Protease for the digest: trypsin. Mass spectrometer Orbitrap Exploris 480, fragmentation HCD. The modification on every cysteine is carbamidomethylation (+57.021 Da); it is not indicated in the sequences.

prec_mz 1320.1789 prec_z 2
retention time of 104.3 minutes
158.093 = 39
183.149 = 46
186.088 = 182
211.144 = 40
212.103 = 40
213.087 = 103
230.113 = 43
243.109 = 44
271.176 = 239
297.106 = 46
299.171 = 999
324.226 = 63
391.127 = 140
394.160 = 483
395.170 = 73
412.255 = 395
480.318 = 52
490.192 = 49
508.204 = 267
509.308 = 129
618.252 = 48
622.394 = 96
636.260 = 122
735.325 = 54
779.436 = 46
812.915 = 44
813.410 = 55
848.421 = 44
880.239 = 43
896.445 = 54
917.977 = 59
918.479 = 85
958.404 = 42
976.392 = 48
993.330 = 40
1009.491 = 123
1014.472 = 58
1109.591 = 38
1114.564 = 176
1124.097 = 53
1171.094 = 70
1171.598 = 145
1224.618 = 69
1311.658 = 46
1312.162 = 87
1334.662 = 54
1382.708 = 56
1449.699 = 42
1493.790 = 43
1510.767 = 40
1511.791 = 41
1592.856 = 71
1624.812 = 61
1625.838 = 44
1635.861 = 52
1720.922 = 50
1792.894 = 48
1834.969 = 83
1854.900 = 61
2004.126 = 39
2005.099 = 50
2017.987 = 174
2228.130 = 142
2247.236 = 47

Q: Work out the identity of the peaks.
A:
mz,ion
297.106,y2
394.160,y3
508.204,y4
636.260,y5
735.325,y6
848.421,y7
1334.662,y12
1449.699,y13
1792.894,y16
2017.987,y18
1009.491,y18(2+)
2228.130,y20
1114.564,y20(2+)
1171.094,y21(2+)
186.088,b2
299.171,b3
412.255,b4
509.308,b5
622.394,b6
1635.861,b15
2004.126,b19
490.192,y4-18
618.252,y5-18
158.093,a2
271.176,a3
1311.658,prec-17(2+)
183.149,int LP-28
211.144,int LP
212.103,int NP
213.087,int PD
230.113,int QT
243.109,int QN
324.226,int LLP
1171.598,y21(2+) 13C
1312.162,prec-17(2+) 13C

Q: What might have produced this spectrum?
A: NALLPLPQTEIDKSN[Deamidated]GVLVQNPDY [98%]

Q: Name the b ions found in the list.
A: b2, b3, b4, b5, b6, b15 and b19.